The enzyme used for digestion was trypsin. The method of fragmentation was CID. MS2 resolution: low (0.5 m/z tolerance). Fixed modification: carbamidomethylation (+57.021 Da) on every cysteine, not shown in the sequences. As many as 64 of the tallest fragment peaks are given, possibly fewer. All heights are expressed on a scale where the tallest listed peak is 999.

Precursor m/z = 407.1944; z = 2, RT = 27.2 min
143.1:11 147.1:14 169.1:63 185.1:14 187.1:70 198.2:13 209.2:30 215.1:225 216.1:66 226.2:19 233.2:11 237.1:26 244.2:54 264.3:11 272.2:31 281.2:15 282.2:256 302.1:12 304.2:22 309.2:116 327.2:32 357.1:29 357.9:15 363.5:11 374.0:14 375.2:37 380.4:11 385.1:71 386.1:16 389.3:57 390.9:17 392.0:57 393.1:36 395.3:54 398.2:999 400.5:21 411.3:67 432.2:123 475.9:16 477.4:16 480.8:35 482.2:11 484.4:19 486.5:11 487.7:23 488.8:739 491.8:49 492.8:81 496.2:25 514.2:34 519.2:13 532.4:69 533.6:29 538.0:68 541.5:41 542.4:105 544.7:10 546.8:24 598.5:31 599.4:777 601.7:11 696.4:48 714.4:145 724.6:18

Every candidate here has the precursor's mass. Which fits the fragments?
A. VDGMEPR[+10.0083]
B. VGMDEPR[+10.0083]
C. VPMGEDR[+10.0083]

It is A, VDGMEPR[+10.0083]. Matched b and y ion counts: 10 for A, 6 for B and 7 for C.

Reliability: 0.99
Peak annotations: y2 (282.2); y3 (411.3); y4 (542.4); y5 (599.4); y6 (714.4); b2 (215.1); b3 (272.2); b5 (532.4); y6-H2O (696.4); b4-H2O (385.1); b5-H2O (514.2); a2 (187.1); a3 (244.2); precursor-H2O(2+) (398.2); b4-H2O iso1 (386.1)